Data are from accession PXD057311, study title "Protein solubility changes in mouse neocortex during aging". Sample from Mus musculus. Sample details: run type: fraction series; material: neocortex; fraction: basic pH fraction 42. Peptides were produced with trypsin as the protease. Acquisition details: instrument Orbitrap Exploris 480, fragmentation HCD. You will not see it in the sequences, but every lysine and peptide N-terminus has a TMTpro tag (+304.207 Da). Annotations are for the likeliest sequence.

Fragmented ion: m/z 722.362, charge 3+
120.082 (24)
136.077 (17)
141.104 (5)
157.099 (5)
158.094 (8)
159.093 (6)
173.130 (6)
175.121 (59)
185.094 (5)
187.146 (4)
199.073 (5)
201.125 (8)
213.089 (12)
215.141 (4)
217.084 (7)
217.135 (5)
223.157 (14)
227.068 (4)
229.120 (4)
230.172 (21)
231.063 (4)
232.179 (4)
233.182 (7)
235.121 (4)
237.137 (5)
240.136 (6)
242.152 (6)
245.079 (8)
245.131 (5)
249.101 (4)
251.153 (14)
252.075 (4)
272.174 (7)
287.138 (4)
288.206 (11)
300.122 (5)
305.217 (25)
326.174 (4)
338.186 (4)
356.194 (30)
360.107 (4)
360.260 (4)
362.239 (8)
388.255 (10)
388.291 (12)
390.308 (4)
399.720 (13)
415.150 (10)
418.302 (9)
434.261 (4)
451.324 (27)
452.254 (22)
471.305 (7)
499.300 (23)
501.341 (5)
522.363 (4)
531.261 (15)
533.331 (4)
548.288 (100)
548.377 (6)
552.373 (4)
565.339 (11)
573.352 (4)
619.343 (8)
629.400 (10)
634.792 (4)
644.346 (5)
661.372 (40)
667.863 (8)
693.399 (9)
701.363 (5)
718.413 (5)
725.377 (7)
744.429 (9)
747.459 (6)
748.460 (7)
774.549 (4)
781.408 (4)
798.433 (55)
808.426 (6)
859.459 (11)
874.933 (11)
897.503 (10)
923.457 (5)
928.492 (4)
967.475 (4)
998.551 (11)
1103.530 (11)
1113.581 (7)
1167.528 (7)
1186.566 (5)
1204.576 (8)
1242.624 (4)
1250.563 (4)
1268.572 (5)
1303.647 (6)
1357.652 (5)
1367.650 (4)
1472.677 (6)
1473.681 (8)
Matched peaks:
* 120.082 = imm(F)
* 158.094 = y1-NH3
* 173.130 = internal TV-CO
* 175.121 = y1
* 199.073 = internal DT-H2O
* 201.125 = internal TV
* 217.084 = internal DT
* 217.135 = internal PF-CO
* 223.157 = internal HL-CO
* 227.068 = internal DE-H2O
* 231.063 = internal DD
* 237.137 = internal VH
* 242.152 = internal LQ
* 245.079 = internal DE
* 245.131 = internal PF
* 251.153 = internal HL
* 287.138 = y2-NH3
* 305.217 = cleaved tag
* 338.186 = internal TVH
* 360.107 = internal DDE
* 399.720 = y6^2+
* 452.254 = b1
* 501.341 = b2-CH4SO
* 531.261 = y4-NH3
* 548.288 = y4
* 565.339 = b2
* 629.400 = b3-CH4SO
* 644.346 = y5-NH3
* 661.372 = y5
* 693.399 = b3
* 744.429 = b4-CH4SO
* 781.408 = y6-NH3
* 798.433 = y6
* 808.426 = b4
* 859.459 = b5-CH4SO
* 897.503 = y7
* 923.457 = b5
* 998.551 = y8
* 1103.530 = b7-CH4SO
* 1113.581 = y9
* 1167.528 = b7
* 1204.576 = b8-CH4SO
* 1242.624 = y10
* 1250.563 = b8-H2O
* 1268.572 = b8
* 1303.647 = b9-CH4SO
* 1357.652 = y11
* 1367.650 = b9
* 1472.677 = y12
* 1473.681 = y12 13C
Peptide: M[Oxidation]LQDDEDTVHLPFER
Confidence: very strong, 99%
Modifications: oxidation on M1
Molecular formula: C87[13C]7H146N22[15N]2O32S
Calculated monoisotopic mass: 2164.0431 Da
Explained intensity: 62%
Protein: Sodium bicarbonate cotransporter 3 (Slc4a7, Q8BTY2)
Position in protein: 944-958
Taxon: Mus musculus
Observed mass: 2164.064 Da